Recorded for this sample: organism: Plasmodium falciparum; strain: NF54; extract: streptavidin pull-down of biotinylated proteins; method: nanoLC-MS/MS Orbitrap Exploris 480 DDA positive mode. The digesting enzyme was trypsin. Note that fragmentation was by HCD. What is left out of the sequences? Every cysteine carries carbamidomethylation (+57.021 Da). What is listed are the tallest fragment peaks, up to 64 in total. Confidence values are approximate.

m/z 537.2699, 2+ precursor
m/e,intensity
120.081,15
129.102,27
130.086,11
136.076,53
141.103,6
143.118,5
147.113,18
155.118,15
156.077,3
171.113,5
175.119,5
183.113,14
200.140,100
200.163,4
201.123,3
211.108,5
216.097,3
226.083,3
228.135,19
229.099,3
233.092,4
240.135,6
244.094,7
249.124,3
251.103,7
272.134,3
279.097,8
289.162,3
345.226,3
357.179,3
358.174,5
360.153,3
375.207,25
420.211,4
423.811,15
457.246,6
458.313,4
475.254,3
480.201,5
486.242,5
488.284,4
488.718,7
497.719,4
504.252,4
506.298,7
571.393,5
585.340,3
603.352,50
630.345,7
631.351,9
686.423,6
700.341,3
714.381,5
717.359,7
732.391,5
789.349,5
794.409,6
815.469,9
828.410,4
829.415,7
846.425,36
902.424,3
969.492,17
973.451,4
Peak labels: 129.102: y1-H2O, 130.086: y1-NH3, 147.113: y1, 200.140: a2, 211.108: b2-NH3, 228.135: b2, 357.179: b3, 375.207: y3, 486.242: y4-H2O, 504.252: y4, 700.341: y6-NH3, 717.359: y6
Candidates, best first:
  NLENVEPMK [98%]
Chemical formula: C45H76N12O16S
Explained intensity: 35%
Cleavages seen: 5 of 8
Measured neutral mass: 1072.525 Da
Residues whose order the peaks leave open: N1-L2, N4-V5, P7-M8